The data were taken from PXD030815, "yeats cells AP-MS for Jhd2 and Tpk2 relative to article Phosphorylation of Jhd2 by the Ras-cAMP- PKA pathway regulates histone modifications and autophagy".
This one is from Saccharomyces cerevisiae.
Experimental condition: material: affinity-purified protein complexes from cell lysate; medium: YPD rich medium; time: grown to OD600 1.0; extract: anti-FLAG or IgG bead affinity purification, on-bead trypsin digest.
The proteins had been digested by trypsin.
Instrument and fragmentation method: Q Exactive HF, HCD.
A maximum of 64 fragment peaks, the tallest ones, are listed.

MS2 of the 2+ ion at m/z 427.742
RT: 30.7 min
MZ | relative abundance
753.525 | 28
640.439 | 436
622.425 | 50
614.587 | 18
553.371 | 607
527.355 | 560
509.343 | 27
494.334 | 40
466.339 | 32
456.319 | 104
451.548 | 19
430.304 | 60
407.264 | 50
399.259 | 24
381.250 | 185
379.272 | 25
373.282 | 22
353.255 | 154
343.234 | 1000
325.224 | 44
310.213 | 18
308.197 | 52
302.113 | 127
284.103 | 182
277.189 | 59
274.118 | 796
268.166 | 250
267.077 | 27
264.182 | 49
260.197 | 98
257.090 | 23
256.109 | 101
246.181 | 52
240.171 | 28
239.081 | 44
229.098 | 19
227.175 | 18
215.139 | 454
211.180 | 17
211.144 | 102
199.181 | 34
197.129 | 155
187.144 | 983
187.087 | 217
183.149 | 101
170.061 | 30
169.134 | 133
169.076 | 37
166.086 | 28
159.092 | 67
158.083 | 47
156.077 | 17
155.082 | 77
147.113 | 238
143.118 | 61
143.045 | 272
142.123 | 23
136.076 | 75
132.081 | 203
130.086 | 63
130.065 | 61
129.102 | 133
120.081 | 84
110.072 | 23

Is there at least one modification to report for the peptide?
None.

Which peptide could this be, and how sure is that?
DWPLPVK (high, 99%)

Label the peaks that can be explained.
y1: 147.11
y2: 246.18
y3: 343.23
y4: 456.32
y5: 553.37
y5 2+: 277.19
b2: 302.11
y1-H2O: 129.10
y1-NH3: 130.09
y3-H2O: 325.22
b2-H2O: 284.10
a2: 274.12
internal PLP: 308.20
internal LPV: 310.21
internal PLPV: 407.26
W immonium: 159.09

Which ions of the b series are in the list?
b2.